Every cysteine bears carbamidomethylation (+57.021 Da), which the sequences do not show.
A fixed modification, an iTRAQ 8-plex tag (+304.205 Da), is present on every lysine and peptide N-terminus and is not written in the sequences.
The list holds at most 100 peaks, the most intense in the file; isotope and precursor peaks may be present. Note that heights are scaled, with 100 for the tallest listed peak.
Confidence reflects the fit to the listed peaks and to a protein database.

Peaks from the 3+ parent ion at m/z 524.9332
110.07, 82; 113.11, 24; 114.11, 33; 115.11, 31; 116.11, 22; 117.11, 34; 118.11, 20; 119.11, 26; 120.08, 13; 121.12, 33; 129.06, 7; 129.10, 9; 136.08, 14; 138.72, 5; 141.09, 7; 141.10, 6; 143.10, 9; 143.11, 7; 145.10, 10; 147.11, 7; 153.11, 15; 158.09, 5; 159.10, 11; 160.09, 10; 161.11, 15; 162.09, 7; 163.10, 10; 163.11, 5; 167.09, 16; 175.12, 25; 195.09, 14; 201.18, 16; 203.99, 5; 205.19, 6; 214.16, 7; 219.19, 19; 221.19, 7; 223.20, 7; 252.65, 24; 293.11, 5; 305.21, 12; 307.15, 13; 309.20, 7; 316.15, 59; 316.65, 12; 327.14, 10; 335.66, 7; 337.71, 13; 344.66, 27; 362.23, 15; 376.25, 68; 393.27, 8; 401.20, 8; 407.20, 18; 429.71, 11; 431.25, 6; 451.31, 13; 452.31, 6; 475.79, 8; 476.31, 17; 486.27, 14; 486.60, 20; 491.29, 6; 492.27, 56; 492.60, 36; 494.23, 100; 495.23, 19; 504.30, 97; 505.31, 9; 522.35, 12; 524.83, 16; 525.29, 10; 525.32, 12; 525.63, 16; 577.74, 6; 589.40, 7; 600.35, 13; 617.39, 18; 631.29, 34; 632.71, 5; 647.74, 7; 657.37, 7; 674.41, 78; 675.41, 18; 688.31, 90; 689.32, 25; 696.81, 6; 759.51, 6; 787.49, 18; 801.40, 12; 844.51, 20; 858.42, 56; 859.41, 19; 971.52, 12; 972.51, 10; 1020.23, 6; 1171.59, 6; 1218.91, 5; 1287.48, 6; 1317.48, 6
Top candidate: S[+79.9663]GSLRGHRYR (prob. 70%); or SGS[+79.9663]LRGHRYR (prob. 20%)
The site of the modification is ambiguous.
Marked peaks (best match): 110.07: imm H, 136.08: imm Y, 158.09: y1-NH3, 175.12: y1, 316.15: y4 2+, 344.66: y5 2+, 431.25: b2-H3PO4, 476.31: y3-H2O, 491.29: b7-H3PO4 2+, 492.27: parent-H3PO4 3+, 494.23: y3, 495.23: y3 13C, 631.29: y4, 688.31: y5, 689.32: y5 13C, 787.49: b5-H3PO4, 844.51: y6

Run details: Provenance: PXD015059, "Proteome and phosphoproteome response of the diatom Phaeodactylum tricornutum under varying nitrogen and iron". Taxon: Phaeodactylum tricornutum. The sample: material: cells; fraction: fraction 2. Acquisition instrument: LTQ Orbitrap Velos. The fragment scans are low resolution (about ±0.5 m/z).